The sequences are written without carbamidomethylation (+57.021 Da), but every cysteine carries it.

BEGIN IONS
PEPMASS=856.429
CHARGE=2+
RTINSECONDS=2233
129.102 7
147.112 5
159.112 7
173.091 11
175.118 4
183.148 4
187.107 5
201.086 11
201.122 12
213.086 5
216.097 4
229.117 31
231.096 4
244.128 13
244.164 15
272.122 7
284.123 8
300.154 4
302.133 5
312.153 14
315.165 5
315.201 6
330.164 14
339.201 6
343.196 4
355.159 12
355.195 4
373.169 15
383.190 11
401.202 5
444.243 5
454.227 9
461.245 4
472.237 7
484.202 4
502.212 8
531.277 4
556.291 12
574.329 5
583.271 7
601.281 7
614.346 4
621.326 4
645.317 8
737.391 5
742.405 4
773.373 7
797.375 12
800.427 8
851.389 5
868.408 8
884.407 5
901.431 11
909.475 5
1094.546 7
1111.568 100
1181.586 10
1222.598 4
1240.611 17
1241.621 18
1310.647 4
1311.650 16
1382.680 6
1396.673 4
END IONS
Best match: VETAAEPLQQNTDAPK (prob. 99%)
PTMs: none
Formula: C72H118N20O28
Monoisotopic mass: 1710.8424 Da
Share of listed intensity explained: 78%
Backbone bonds with an ion: 12 of 15
Species: Sparus aurata
Observed mass: 1710.843 Da
Order not fixed by the main ion series: V1-E2, P7-L8, T12-D13
Ions assigned: 129.102 [y1-H2O], 147.112 [y1], 173.091 [internal TA], 201.086 [internal AE], 201.122 [a2], 213.086 [internal ET-H2O], 216.097 [internal NT], 229.117 [b2], 231.096 [internal ET], 244.128 [internal TAA], 244.164 [y2], 272.122 [internal AAE], 284.123 [internal DAP], 302.133 [internal ETA], 312.153 [b3-H2O], 315.201 [y3], 330.164 [b3], 339.201 [internal PLQ], 373.169 [internal ETAA], 383.190 [b4-H2O], 401.202 [b4], 444.243 [a5], 454.227 [b5-H2O], 472.237 [b5], 531.277 [y5], 556.291 [y10++], 583.271 [b6-H2O], 601.281 [b6], 645.317 [y6], 773.373 [y7], 884.407 [y8-NH3], 901.431 [y8], 1094.546 [y10-NH3], 1111.568 [y10], 1181.586 [b11], 1222.598 [y11-H2O], 1240.611 [y11], 1241.621 [y11 isotope], 1311.650 [y12], 1382.680 [y13]

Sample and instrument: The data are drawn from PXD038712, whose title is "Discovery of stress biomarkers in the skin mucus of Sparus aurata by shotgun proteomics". Source species: Sparus aurata. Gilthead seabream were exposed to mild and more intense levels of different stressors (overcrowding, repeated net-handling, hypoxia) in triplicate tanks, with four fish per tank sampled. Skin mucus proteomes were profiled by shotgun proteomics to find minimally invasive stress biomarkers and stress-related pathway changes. Recorded for this sample: material: skin mucus; treatment: hypoxia. The proteins underwent trypsin digestion. Instrument: Q Exactive.